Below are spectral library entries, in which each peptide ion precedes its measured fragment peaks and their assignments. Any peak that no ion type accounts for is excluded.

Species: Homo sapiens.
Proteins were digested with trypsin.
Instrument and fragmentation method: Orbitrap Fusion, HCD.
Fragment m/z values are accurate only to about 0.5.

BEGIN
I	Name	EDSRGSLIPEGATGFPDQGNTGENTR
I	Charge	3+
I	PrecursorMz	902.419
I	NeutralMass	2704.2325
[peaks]
'1188.51': 100 (y11)
'858.45': 90 (b8)
'594.94': 67 (y11(2+))
'1189.49': 59 (y11 iso1)
'859.44': 42 (b8 iso1)
'924.62': 39 (y18(2+))
'830.44': 21 (a8 or y8-H2O)
'1109.53': 18 (y22(2+))
'1517.69': 18 (b15)
'848.38': 17 (y8)
'976.48': 16 (y9)
'175.14': 15 (y1)
'1370.66': 14 (b14)
'1518.79': 13 (b15 iso1)
'1212.67': 13 (b12)
'1091.47': 13 (y10)
'632.38': 12 (b6)
'759.55': 12 (b15(2+))
'660.35': 10 (y6-NH3)
'390.26': 10 (y3)
'1392.57': 10 (y13)
'502.23': 10 (y4-NH3)
'120.19': 9 (Imm-F)
'227.18': 8 (b2-H2O)
'546.33': 7 (y10(2+))
'304.12': 6 (a3)
'1393.69': 6 (y13 iso1)
'1489.73': 6 (a15)
'1493.75': 3 (y14)
END
Confidence: 99%